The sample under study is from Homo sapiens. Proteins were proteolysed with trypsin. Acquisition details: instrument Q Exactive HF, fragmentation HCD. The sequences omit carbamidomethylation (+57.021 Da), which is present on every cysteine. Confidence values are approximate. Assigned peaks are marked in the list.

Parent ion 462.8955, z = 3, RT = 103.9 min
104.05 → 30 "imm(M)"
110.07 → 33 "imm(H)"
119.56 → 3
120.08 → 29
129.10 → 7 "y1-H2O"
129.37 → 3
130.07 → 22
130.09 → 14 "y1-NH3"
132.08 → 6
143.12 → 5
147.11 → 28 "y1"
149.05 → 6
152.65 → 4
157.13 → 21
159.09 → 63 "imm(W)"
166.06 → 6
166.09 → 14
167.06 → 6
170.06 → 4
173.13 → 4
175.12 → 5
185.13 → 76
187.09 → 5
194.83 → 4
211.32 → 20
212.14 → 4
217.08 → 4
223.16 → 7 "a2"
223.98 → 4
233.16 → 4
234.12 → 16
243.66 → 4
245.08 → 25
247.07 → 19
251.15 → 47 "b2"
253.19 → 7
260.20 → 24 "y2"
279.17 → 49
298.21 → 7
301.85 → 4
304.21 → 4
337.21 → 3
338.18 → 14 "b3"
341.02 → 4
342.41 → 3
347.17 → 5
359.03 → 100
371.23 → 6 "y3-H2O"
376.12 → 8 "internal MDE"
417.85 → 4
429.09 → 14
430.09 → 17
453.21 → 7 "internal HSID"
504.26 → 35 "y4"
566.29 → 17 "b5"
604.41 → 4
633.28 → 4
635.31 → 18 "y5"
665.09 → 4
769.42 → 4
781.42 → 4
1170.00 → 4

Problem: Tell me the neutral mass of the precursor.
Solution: M = (m/z − 1.00728) × 3 = 1385.665 Da.

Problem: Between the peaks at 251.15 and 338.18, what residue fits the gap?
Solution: That is a gap of 87.03, so it matches serine (S) (residue mass 87.03).

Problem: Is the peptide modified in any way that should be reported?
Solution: No reportable modification.

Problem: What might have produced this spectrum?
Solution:
#1 LHSIDWMDEIK | very high, 99%

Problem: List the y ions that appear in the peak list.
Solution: y1, y2, y4 and y5.

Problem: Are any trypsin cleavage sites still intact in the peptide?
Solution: No site was missed.

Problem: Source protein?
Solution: Spectrin beta chain, erythrocytic (SPTB, P11277), residues 538 to 548.

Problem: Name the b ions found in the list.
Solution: b2, b3 and b5.